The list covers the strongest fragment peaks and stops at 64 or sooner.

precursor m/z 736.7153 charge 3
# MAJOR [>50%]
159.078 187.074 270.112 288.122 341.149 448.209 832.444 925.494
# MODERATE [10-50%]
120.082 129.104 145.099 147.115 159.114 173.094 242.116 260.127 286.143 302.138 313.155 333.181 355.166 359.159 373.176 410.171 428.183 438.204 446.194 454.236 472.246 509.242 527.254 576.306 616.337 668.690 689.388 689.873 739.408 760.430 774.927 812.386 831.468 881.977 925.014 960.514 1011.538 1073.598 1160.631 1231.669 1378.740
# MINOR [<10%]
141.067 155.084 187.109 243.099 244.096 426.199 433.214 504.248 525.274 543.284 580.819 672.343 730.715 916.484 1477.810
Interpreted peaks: imm F = 120.08; y1-H2O = 129.10; int. AT-CO = 145.10; y1 = 147.12; int. AT-H2O = 155.08; a2 = 159.08; int. SV-CO = 159.11; int. AT = 173.09; b2 = 187.07; int. SV = 187.11; a3 = 260.13; b3-H2O = 270.11; int. VDA = 286.14; b3 = 288.12; int. SVD = 302.14; y3 = 333.18; b4-H2O = 341.15; b4 = 359.16; int. ASVD = 373.18; b5-H2O = 428.18; int. DAVF = 433.21; b5 = 446.19; y4 = 448.21; y9-NH3(2+) = 472.25; b6-H2O = 527.25; y5 = 576.31; y11(2+) = 580.82; y12(2+) = 616.34; y6 = 689.39; y13(2+) = 689.87; precursor-H2O(3+) = 730.72; y14(2+) = 739.41; y7 = 760.43; y15(2+) = 774.93; b9-H2O = 812.39; y8 = 831.47; y16(2+) = 832.44; y17(2+) = 881.98; y18-H2O(2+) = 916.48; y18(2+) = 925.49; y9 = 960.51; y20(2+) = 1011.54; y10 = 1073.60; y11 = 1160.63; y12 = 1231.67; y13 = 1378.74; y14 = 1477.81
Best match: DATASVDAVFASIEAALKN[+0.9840]GEK, 99%
Elemental formula: C95H154N24O36 | Error: +12.8 ppm | Bonds covered: 19 of 21 | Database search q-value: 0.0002 | Protein's organism: Leuconostoc gelidum | Measured neutral mass: 2207.124 Da | Residues whose order the peaks leave open: D1-A2, G20-E21

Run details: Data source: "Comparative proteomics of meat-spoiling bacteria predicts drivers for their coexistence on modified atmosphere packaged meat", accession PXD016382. Experimental condition: material: bacterial cells; medium: meat simulation medium; time: exponential growth phase. Protease: trypsin. Note that the data were acquired on Q Exactive HF-X with HCD fragmentation.